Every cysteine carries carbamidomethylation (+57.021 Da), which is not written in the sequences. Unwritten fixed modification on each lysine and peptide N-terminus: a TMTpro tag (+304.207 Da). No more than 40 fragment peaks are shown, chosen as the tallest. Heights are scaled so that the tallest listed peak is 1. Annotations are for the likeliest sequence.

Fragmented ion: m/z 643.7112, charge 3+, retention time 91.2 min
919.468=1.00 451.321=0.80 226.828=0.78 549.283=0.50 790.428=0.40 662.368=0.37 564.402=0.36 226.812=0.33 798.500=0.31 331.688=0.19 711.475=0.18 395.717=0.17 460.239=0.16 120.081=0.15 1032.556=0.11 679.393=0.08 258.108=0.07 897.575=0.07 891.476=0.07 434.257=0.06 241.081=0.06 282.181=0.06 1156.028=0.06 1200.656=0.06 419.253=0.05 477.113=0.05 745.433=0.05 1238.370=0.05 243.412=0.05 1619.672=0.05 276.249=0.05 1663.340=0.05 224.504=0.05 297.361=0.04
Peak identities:
y1 +K: 451.32
y2 +L: 564.40
y3 +F: 711.48
y4 +S: 798.50
y5 +V: 897.58
b1 +E: 434.26
b2 +D: 549.28
b3 +L: 662.37
b4 +Q: 790.43
b5 +E: 919.47
b6 +I: 1032.56
b8-H2O: 1200.66
a5: 891.48
internal QE: 258.11
imm F: 120.08
Match: EDLQEIVSFLK
Reliability: almost certain
Could also be: nothing close
Formula: C76[13C]14H147N15[15N]4O26
Calculated mass: 1928.1116 Da
Mass error: +0.1 ppm
Share of listed intensity explained: 65%
Bonds covered: 10 of 10
Taxon: Bdellovibrio bacteriovorus
Observed mass: 1928.112 Da
Residues the ladder does not order: none

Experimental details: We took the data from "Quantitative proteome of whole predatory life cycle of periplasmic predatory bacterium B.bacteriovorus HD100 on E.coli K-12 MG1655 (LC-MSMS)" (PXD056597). The biological material was derived from Bdellovibrio bacteriovorus HD100. Proteins were subjected to digestion with trypsin. Instrument for these spectra: Orbitrap Fusion Lumos.